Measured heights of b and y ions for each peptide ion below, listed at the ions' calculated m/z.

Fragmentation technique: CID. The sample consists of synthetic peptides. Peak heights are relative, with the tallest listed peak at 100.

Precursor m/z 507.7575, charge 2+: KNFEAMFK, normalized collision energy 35
147.113	2	y1
243.145	3	b2
260.132	1	b4^2+
294.181	12	y2
313.154	1	y5^2+
361.171	1	b6^2+
386.689	1	y6^2+
390.214	1	b3
425.222	5	y3
434.705	2	b7^2+
443.710	3	y7^2+
496.259	19	y4
519.256	2	b4
590.293	3	b5
625.301	9	y5
721.334	12	b6
772.370	30	y6
868.402	18	b7
886.413	100	y7

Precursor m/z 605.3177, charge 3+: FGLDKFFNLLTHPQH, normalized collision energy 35
191.098	1	y3^2+
205.097	7	b2
259.627	8	y4^2+
281.155	1	b5^2+
284.135	5	y2
310.151	16	y5^2+
318.181	6	b3
366.693	10	y6^2+
381.188	76	y3
423.235	10	y7^2+
428.224	2	b7^2+
433.208	22	b4
480.257	11	y8^2+
485.245	15	b8^2+
518.247	23	y4
541.787	28	b9^2+
553.791	16	y9^2+
561.303	21	b5
598.329	4	b10^2+
619.295	96	y5
627.325	27	y10^2+
648.853	8	b11^2+
691.372	28	y11^2+
708.372	39	b6
717.382	27	b12^2+
732.379	56	y6
748.886	48	y12^2+
805.428	33	y13^2+
829.938	100	b14^2+
833.939	44	y14^2+
845.463	9	y7
855.440	8	b7
959.506	4	y8
969.483	30	b8
1082.567	30	b9
1106.574	2	y9
1195.651	6	b10
1253.643	2	y10
1296.699	6	b11
1433.758	1	b12

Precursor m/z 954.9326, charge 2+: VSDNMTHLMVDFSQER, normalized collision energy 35
302.135	1	b3
304.162	1	y2
416.178	2	b4
432.220	2	y3
506.232	1	y8^2+
515.228	1	b9^2+
519.252	10	y4
547.218	2	b5
622.276	1	b11^2+
631.303	9	y10^2+
648.266	4	b6
666.321	77	y5
681.827	3	y11^2+
739.326	3	b13^2+
747.347	3	y12^2+
781.348	50	y6
785.325	21	b7
803.355	1	b14^2+
804.369	27	y13^2+
861.882	15	y14^2+
867.877	1	b15^2+
880.416	45	y7
898.409	46	b8
905.398	16	y15^2+
1011.456	100	y8
1029.449	28	b9
1124.541	63	y9
1128.518	31	b10
1243.545	49	b11
1261.599	54	y10
1362.647	33	y11
1390.613	8	b12
1477.645	2	b13
1493.688	4	y12
1605.704	2	b14
1607.730	1	y13
1722.757	1	y14
1734.746	6	b15

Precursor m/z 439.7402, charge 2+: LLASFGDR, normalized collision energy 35
175.119	2	y1
227.175	38	b2
247.622	1	y4^2+
290.146	1	y2
291.138	1	y5^2+
298.213	10	b3
326.656	2	y6^2+
347.167	13	y3
383.198	2	y7^2+
385.245	6	b4
494.236	13	y4
532.313	5	b5
581.268	21	y5
589.334	1	b6
652.305	100	y6
704.361	1	b7
765.389	3	y7

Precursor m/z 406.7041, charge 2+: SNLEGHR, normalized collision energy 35
175.119	11	y1
202.082	74	b2
249.625	1	y4^2+
306.167	22	y5^2+
312.178	8	y2
315.166	23	b3
319.648	1	b6^2+
363.188	15	y6^2+
369.199	100	y3
444.209	9	b4
498.242	93	y4
501.230	1	b5
611.326	73	y5
638.289	8	b6
725.369	1	y6

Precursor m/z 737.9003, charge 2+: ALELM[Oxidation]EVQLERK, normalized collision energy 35
303.214	64	y2
314.171	28	b3
427.255	14	b4
432.257	31	y3
451.259	2	y7^2+
524.776	19	y8^2+
545.341	69	y4
574.291	10	b5
581.318	75	y9^2+
645.840	93	y10^2+
664.848	10	b11^2+
673.399	100	y5
702.382	16	y11^2+
703.333	25	b6
772.468	76	y6
802.401	29	b7
901.510	86	y7
930.460	20	b8
1043.544	20	b9
1048.546	67	y8
1161.630	29	y9
1172.587	30	b10
1290.672	14	y10
1328.688	16	b11
1403.756	1	y11

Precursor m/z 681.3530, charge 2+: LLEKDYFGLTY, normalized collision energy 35
227.175	7	b2
283.129	56	y2
300.174	1	b5^2+
356.218	5	b3
396.213	2	y3
453.234	7	y4
455.239	1	b7^2+
484.313	5	b4
503.748	1	y8^2+
540.292	19	b9^2+
568.269	14	y9^2+
590.816	100	b10^2+
599.340	5	b5
600.303	14	y5
624.811	2	y10^2+
762.403	15	b6
763.366	8	y6
878.393	3	y7
909.472	34	b7
966.493	11	b8
1006.488	7	y8
1079.577	96	b9
1135.531	21	y9
1180.625	13	b10
1248.615	1	y10

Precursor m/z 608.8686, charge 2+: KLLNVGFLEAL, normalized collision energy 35
203.139	16	y2
242.186	4	b2
313.205	1	b6^2+
332.182	8	y3
355.270	10	b3
386.739	1	b7^2+
443.281	3	b8^2+
445.266	17	y4
469.313	9	b4
507.803	20	b9^2+
543.321	100	b10^2+
568.382	38	b5
592.334	11	y5
625.403	5	b6
649.356	21	y6
748.424	13	y7
772.472	31	b7
862.467	17	y8
885.556	29	b8
975.551	10	y9
1014.598	70	b9
1085.635	21	b10
1088.635	1	y10

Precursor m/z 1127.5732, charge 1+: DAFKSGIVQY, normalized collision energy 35
334.140	3	b3
409.208	3	y3
462.235	6	b4
522.292	1	y4
549.267	13	b5
579.314	2	y5
606.288	6	b6
666.346	9	y6
719.372	54	b7
794.441	29	y7
818.441	89	b8
941.509	20	y8
946.499	100	b9
1012.546	48	y9

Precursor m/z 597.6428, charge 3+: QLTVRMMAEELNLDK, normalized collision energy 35
242.150	2	b2
245.137	3	y4^2+
262.140	9	y2
301.679	1	y5^2+
343.198	2	b3
365.207	2	b6^2+
366.200	2	y6^2+
375.224	9	y3
430.722	7	y7^2+
430.728	7	b7^2+
442.266	1	b4
466.240	19	y8^2+
466.246	19	b8^2+
489.267	31	y4
530.768	9	b9^2+
531.760	6	y9^2+
602.351	9	y5
651.831	5	b11^2+
675.331	28	y11^2+
708.852	5	b12^2+
724.865	12	y12^2+
729.408	1	b6
731.393	33	y6
765.394	20	b13^2+
775.389	100	y13^2+
822.908	9	b14^2+
831.931	5	y14^2+
860.436	27	y7
860.448	27	b7
931.473	28	y8
931.485	28	b8
1062.514	3	y9
1193.554	1	y10